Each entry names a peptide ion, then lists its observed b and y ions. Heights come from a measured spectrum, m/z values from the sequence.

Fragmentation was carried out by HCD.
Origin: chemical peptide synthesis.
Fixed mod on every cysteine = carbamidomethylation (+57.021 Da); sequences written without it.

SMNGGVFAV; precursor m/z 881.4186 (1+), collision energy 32
189.123	367	y2
219.080	474	b2
333.123	420	b3
336.192	567	y3
390.144	335	b4
447.166	982	b5
546.234	999	b6
693.302	284	b7
764.340	170	b8

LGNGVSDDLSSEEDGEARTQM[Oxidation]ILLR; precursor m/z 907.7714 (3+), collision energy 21
171.113	22	b2
175.119	14	y1
285.156	78	b3
342.177	97	b4
395.236	17	y6²⁺
441.246	215	b5
528.278	28	b6
559.329	42	y9²⁺
643.305	41	b7
652.361	95	y11²⁺
709.875	33	y12²⁺
758.332	46	b8
774.396	39	y13²⁺
838.917	47	y14²⁺
871.416	49	b9
882.433	123	y15²⁺
925.949	255	y16²⁺
958.448	20	b10
982.491	125	y17²⁺
1040.005	131	y18²⁺
1097.518	152	y19²⁺
1141.034	999	y20²⁺
1190.568	115	y21²⁺
1219.079	106	y22²⁺
1276.101	18	y23²⁺
1304.611	17	y24²⁺
1418.592	17	b14

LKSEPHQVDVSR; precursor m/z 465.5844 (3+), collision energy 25
175.119	10	y1
238.627	1	y4²⁺
242.186	102	b2
262.151	17	y2
288.161	1	y5²⁺
329.218	8	b3
346.690	38	b6²⁺
352.190	17	y6²⁺
361.219	60	y3
410.719	75	b7²⁺
420.720	63	y7²⁺
458.261	63	b4
460.253	115	b8²⁺
469.246	827	y8²⁺
476.246	85	y4
517.767	16	b9²⁺
533.767	18	y9²⁺
555.314	2	b5
567.301	3	b10²⁺
575.315	123	y5
577.283	999	y10²⁺
610.817	3	b11²⁺
641.331	238	y11²⁺
692.373	34	b6
703.373	95	y6
820.431	1	b7
840.432	14	y7
937.485	27	y8
1066.528	1	y9
1153.560	1	y10

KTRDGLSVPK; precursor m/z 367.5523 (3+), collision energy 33
147.113	450	y1
215.637	11	y4²⁺
244.166	999	y2
251.143	12	b4²⁺
279.653	10	b5²⁺
336.195	27	b6²⁺
343.234	14	y3
379.711	113	b7²⁺
386.251	28	b3
429.246	30	b8²⁺
430.266	106	y4
477.772	14	b9²⁺
486.777	109	y9²⁺
501.278	23	b4
558.299	20	b5
671.383	53	b6
758.416	161	b7
857.484	23	b8

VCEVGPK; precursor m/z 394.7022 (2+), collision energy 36
147.113	144	y1
244.166	540	y2
260.106	55	b2
301.187	999	y3
389.149	83	b3
400.255	429	y4
529.298	213	y5
689.329	482	y6

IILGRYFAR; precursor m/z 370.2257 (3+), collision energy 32
175.119	311	y1
227.175	68	b2
246.156	32	y2
356.698	22	y5²⁺
385.209	140	y6²⁺
393.224	65	y3
441.751	999	y7²⁺
498.293	605	y8²⁺
556.288	176	y4

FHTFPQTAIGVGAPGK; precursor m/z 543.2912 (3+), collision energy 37
147.113	101	y1
204.134	125	y2
285.135	189	b2
301.187	999	y3
315.655	12	b5²⁺
372.224	68	y4
379.685	12	b6²⁺
386.182	114	b3
429.246	193	y5
430.208	15	b7²⁺
528.314	73	y6
533.251	211	b4
585.336	352	y7
630.303	33	b5
698.420	130	y8
758.362	60	b6
769.457	44	y9
859.410	30	b7
870.504	15	y10
930.447	63	b8

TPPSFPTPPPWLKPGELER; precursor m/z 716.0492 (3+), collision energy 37
175.119	157	y1
199.108	320	b2
296.160	65	b3
304.162	46	y2
350.685	44	y6²⁺
383.193	59	b4
414.732	34	y7²⁺
417.246	75	y3
471.274	6	y8²⁺
530.261	83	b5
546.288	15	y4
564.314	37	y9²⁺
603.310	70	y5
612.840	214	y10²⁺
627.314	124	b6
661.367	726	y11²⁺
700.362	999	y6
709.893	646	y12²⁺
728.361	55	b7
760.417	36	y13²⁺
800.930	5	b15²⁺
808.943	19	y14²⁺
825.414	8	b8
828.457	235	y7
882.478	20	y15²⁺
922.467	9	b9
941.541	156	y8
974.520	25	y17²⁺
1127.621	80	y9
1205.599	6	b11
1224.674	270	y10
1321.726	204	y11
1418.779	184	y12
1519.827	27	y13
1616.880	45	y14

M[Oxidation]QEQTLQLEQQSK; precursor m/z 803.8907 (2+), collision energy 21
147.113	168	y1
234.145	468	y2
276.101	985	b2
362.203	383	y3
405.144	627	b3
490.262	706	y4
533.202	541	b4
601.822	25	y10²⁺
619.305	842	y5
634.250	373	b5
666.344	57	y11²⁺
732.389	899	y6
747.334	436	b6
860.447	999	y7
875.393	359	b7
973.531	517	y8
988.477	309	b8
1074.579	605	y9
1117.519	258	b9
1202.638	491	y10
1245.578	125	b10
1331.680	545	y11
1373.637	151	b11
1459.739	28	y12
1460.669	69	b12

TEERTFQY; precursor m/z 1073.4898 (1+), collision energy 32
231.098	110	b2
310.140	86	y2
360.140	66	b3
516.241	302	b4
617.289	71	b5
714.357	306	y5
764.357	99	b6
843.400	999	y6
892.416	263	b7